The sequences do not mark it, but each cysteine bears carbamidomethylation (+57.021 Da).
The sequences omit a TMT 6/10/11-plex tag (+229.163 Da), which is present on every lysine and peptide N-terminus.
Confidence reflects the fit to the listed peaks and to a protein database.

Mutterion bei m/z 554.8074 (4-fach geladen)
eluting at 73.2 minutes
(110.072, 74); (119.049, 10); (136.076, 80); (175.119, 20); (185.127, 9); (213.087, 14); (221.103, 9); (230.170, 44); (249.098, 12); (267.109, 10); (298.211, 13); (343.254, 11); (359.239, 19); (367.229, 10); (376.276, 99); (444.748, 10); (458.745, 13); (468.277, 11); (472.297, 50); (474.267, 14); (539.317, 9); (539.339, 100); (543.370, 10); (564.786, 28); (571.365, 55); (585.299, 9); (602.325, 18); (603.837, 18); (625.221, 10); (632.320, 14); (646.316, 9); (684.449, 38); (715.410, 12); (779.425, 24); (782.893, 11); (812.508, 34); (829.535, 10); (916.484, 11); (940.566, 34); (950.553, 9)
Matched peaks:
mz,ion
376.276,y1
539.339,y2
343.254,b1
472.297,b2
571.365,b3
684.449,b4
812.508,b5
940.566,b6
539.317,b7^2
603.837,b8^2
782.893,b11^2
543.370,a3
249.098,internal HE-H2O
267.109,internal HE
110.072,imm. H
136.076,imm. Y
230.170,whole tag
Proposed peptide: IEVLQQHENEDIYK
Chance of being right: 99%
Mods: only the fixed ones
Chemical formula: C93[13C]8H160N22[15N]2O31
Theoretical neutral mass: 2215.1890 Da
Error: +5.2 ppm
Explained intensity: 69%
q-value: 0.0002
Taxon: Homo sapiens
Observed mass: 2215.200 Da

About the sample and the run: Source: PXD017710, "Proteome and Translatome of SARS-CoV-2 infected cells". Species: Homo sapiens. Conditions of this sample: run type: fraction series; material: cells; fraction: 3. The proteins were cleaved with trypsin. Instrument and fragmentation method: Q Exactive HF, HCD.